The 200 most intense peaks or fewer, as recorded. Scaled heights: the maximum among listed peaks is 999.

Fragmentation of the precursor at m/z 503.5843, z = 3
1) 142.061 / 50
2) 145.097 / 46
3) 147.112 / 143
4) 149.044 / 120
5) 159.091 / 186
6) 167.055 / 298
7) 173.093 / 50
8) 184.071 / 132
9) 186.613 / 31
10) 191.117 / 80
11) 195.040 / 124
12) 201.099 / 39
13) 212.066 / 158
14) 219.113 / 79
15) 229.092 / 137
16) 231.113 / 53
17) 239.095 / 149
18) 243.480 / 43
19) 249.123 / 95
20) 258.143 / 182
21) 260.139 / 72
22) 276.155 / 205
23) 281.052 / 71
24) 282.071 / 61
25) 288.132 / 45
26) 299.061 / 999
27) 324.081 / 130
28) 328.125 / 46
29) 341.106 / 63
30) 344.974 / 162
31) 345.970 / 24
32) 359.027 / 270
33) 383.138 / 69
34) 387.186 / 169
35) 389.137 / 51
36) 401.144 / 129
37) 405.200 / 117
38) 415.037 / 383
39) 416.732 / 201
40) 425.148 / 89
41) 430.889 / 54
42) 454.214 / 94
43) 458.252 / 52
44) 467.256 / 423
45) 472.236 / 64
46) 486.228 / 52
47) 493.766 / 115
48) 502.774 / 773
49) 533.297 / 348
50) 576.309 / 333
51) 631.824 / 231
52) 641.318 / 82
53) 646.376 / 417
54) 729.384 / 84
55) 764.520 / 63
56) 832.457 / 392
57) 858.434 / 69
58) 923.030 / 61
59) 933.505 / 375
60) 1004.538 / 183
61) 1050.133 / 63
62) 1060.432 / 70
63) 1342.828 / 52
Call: NNEFATWLKEEK 99%
Modifications: none | Formula: C68H101N17O22 | Calculated mass: 1507.7307 Da | Mass error: +0.2 ppm | Explained intensity: 48% | Cleavages seen: 10 of 11 | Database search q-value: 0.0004 | Precursor neutral mass: 1507.731 Da | Residues whose order the peaks leave open: none
Peak assignments: 145.10 is int. AT-28 | 147.11 is y1 | 159.09 is imm. W | 173.09 is int. AT | 191.12 is int. FA-28 | 201.10 is a2 | 212.07 is b2-17 | 219.11 is int. FA | 229.09 is b2 | 258.14 is y2-18 | 260.14 is int. TW-28 | 276.16 is y2 | 288.13 is int. TW | 341.11 is b3-17 | 387.19 is y3-18 | 405.20 is y3 | 416.73 is y6^2 | 458.25 is y7-18^2 | 467.26 is y7^2 | 493.77 is y8-18^2 | 533.30 is y4 | 576.31 is y9^2 | 631.82 is y10-18^2 | 646.38 is y5 | 832.46 is y6 | 933.51 is y7 | 1004.54 is y8

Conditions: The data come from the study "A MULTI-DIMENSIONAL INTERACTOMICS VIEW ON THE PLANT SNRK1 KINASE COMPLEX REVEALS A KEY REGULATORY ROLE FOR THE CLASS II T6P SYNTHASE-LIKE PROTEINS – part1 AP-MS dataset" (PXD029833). The specimen is from Arabidopsis thaliana. Digestion: trypsin.